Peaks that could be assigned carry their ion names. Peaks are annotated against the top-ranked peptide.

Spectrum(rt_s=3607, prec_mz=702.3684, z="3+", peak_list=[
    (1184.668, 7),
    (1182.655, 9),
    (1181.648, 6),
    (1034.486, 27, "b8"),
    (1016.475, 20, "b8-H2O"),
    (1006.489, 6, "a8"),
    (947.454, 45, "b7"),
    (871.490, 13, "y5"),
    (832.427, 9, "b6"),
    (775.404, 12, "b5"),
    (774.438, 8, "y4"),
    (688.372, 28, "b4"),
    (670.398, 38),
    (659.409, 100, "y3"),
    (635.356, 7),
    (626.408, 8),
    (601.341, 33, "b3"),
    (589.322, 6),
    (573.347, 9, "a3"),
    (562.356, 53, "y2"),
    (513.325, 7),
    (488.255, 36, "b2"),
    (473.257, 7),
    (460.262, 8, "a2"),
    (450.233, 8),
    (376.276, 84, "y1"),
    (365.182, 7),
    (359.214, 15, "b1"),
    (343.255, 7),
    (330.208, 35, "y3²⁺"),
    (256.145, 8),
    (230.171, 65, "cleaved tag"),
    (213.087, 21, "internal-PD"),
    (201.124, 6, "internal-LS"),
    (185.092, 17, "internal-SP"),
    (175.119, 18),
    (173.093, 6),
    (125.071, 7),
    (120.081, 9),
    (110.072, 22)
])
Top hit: [TMT6plex]-EELSSGDSLSPDPWK[TMT6plex]
Certainty: 99%
Elemental formula: C87[13C]8H147N19[15N]2O32
Calculated monoisotopic mass: 2104.0730 Da
Bonds covered: 13 of 14
Source protein: Afadin (Afdn, Q9QZQ1)
Residues: 1501-1515
Neutral mass: 2104.083 Da
Order not fixed by the main ion series: L9-S10

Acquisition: The analysed material came from Mus musculus. Conditions of this sample: material: skeletal muscle. Enzyme: trypsin. Instrument of acquisition: Q Exactive HF.